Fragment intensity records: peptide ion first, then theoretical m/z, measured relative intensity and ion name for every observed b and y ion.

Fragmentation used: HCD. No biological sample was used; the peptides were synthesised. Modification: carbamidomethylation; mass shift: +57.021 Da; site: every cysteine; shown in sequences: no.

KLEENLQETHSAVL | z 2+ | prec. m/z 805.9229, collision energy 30
[132.102,136] [y1]
[231.170,757] [y2]
[242.186,1000] [b2]
[371.229,1036] [b3]
[389.239,118] [y4]
[492.753,80] [b8²⁺]
[500.271,705] [b4]
[526.298,1276] [y5]
[611.807,3660] [b10²⁺]
[614.314,302] [b5]
[620.812,271] [y11²⁺]
[627.346,1071] [y6]
[655.323,8311] [b11²⁺]
[690.841,10000] [b12²⁺]
[727.398,895] [b6]
[740.376,8174] [b13²⁺]
[756.389,560] [y7]
[855.457,712] [b7]
[884.447,587] [y8]
[984.500,1210] [b8]
[997.531,336] [y9]
[1085.547,1809] [b9]
[1111.574,446] [y10]
[1222.606,729] [b10]
[1240.617,400] [y11]
[1369.659,628] [y12]
[1380.675,205] [b12]
[1482.743,208] [y13]

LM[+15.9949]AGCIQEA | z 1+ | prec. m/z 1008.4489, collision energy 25
[261.127,1053] [b2]
[332.164,994] [b3]
[347.156,2186] [y3]
[389.185,1263] [b4]
[460.240,882] [y4]
[549.216,7310] [b5]
[620.271,1019] [y5]
[662.300,10000] [b6]
[677.292,2177] [y6]
[748.329,5508] [y7]
[790.359,7422] [b7]
[895.365,661] [y8]
[919.401,8306] [b8]

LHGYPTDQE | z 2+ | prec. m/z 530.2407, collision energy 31
[148.060,5449] [y1]
[251.150,5547] [b2]
[276.119,1357] [y2]
[284.648,666] [b5²⁺]
[308.172,4656] [b3]
[335.171,597] [b6²⁺]
[391.146,414] [y3]
[392.685,1489] [b7²⁺]
[456.714,239] [b8²⁺]
[471.235,10000] [b4]
[492.194,131] [y4]
[568.288,1094] [b5]
[589.246,1649] [y5]
[669.336,3076] [b6]
[752.310,65] [y6]
[784.362,4143] [b7]
[912.421,2172] [b8]

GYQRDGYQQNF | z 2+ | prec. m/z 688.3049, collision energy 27
[166.086,1935] [y1]
[221.092,1594] [b2]
[280.129,3728] [y2]
[349.151,463] [b3]
[408.188,1376] [y3]
[420.685,572] [b7²⁺]
[484.715,1930] [b8²⁺]
[505.252,1904] [b4]
[536.246,550] [y4]
[548.744,2308] [b9²⁺]
[578.263,287] [y9²⁺]
[605.765,1708] [b10²⁺]
[620.279,2117] [b5]
[677.300,1603] [b6]
[840.363,7085] [b7]
[968.422,10000] [b8]
[1027.459,1073] [y8]
[1096.481,7510] [b9]
[1155.518,854] [y9]
[1210.524,704] [b10]